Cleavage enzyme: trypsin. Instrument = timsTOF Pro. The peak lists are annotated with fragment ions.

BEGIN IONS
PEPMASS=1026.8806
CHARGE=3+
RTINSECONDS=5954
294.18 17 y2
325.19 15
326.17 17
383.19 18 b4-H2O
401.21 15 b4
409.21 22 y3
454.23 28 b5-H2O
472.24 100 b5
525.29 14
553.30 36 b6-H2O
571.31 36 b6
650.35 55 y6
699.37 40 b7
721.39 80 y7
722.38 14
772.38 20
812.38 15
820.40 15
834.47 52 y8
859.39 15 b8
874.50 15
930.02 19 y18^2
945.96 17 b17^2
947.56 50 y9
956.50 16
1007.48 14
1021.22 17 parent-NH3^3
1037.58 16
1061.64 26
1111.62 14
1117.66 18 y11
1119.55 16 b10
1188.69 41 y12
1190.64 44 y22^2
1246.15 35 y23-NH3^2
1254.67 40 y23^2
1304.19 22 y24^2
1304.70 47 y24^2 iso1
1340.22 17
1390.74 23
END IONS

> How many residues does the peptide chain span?
A total of 29 residues.

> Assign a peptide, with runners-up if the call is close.
VAETAVQC[Carbamidomethyl]FITDDKVNVAGIILAGLADFK 99%

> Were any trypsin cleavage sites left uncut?
Number missed: 1, directly after K14.

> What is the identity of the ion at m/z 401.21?
Assignment for m/z 401.21: b4, i.e. the first 4 residues (VAET), charge 1+.

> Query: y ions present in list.
y2, y3, y6, y7, y8, y9, y11, y12, y18, y22, y23 and y24.

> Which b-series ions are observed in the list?
b4, b5, b6, b7, b8, b10 and b17.